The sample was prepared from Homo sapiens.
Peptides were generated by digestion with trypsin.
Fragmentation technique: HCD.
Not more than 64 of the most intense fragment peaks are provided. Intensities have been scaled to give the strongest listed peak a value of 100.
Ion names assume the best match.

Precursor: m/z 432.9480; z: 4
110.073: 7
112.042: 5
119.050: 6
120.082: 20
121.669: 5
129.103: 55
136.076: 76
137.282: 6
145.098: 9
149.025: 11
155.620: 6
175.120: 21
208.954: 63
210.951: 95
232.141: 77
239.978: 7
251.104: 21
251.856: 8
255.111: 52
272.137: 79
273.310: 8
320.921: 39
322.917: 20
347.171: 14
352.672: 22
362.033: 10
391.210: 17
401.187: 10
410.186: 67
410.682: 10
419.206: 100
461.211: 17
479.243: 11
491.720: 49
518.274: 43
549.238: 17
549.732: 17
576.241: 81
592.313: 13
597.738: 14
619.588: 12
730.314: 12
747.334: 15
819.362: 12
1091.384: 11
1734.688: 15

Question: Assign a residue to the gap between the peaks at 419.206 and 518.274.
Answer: The peaks are 99.068 apart, matching valine (V) with residue mass 99.068.

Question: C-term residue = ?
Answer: R, that is, arginine.

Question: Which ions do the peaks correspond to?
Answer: Imm-F (120.082), Imm-Y (136.076), y1 (175.120), y2 (232.141), b2-NH3 (255.111), b2 (272.137), y3 (347.171), y6^2 (352.672), a3 (391.210), y7^2 (410.186), b3 (419.206), y4 (461.211), y8^2 (491.720), b4 (518.274), y9^2 (549.238), y5 (576.241), y10-NH3^2 (597.738), b6-NH3 (730.314), y7 (819.362)

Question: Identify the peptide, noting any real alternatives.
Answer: DRFVNDYDKDNDGR
Reliability: high

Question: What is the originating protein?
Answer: Reticulocalbin-2 (RCN2, Q14257), residues 233 to 246.

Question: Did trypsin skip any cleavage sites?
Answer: Yes; the enzyme missed 2, after R2 and K9.

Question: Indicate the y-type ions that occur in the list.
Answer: y1, y2, y3, y4, y5, y6, y7, y8 and y9.

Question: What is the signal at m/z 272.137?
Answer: m/z 272.137: b2, the first 2 residues (DR), charge 1+.